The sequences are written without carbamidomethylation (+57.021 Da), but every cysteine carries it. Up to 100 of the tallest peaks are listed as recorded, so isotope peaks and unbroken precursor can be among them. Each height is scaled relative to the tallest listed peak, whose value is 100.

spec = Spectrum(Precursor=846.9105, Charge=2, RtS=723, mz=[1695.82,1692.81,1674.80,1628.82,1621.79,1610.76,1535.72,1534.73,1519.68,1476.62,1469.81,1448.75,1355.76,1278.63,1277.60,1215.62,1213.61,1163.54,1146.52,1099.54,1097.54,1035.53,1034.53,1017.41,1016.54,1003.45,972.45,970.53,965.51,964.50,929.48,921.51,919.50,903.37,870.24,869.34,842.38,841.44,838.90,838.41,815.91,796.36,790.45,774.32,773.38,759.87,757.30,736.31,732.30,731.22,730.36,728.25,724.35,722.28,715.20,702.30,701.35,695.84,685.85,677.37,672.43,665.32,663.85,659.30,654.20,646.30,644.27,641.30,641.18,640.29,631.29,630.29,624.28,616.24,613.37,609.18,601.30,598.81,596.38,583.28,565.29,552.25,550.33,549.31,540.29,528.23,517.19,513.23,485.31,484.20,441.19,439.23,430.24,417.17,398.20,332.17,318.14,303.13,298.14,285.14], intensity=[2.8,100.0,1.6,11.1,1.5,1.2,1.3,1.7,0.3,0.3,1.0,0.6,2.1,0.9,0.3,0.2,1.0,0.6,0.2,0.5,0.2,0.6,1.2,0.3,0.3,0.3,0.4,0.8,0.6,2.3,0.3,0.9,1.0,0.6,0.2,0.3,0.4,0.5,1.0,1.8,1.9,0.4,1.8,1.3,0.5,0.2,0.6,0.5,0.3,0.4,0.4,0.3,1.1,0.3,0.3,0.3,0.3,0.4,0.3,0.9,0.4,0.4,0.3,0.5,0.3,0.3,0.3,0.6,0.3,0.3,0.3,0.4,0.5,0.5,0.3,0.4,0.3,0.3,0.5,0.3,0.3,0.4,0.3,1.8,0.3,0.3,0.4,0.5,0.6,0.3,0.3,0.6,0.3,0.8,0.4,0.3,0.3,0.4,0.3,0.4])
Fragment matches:
- y4, 549.31
- y5 +Q, 677.37
- y6 +I, 790.45
- y7 +E, 919.50
- y8 +D, 1034.53
- y9 +E, 1163.54
- y10 +N, 1277.60
- y11²⁺ +L, 695.84
- y12²⁺ +G, 724.35
- y13 +S, 1534.73
- y14 +S, 1621.79
- b4, 303.13
- b7 +LNE, 659.30
- b8 +D, 774.32
- b9 +E, 903.37
- y4-CH4SO, 485.31
- y5-CH4SO, 613.37
- y9-NH3, 1146.52
- y10-CH4SO, 1213.61
- y10-H2O²⁺, 630.29
- y11-CH4SO²⁺, 663.85
- b5-H2O, 398.20
- b6-NH3, 513.23
- b8-NH3, 757.30
- a7, 631.29
- precursor-NH3²⁺, 838.41
- precursor, 1692.81
- y8+i, 1035.53
- y13+i, 1535.72
First choice: ASSGLNEDEIQKM[+15.9949]VR [90%]
Modifications: oxidation on M13 | Theoretical neutral mass: 1691.8148 Da | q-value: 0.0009 | Measured neutral mass: 1691.806 Da

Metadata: Enzyme: trypsin. Run on timsTOF Pro.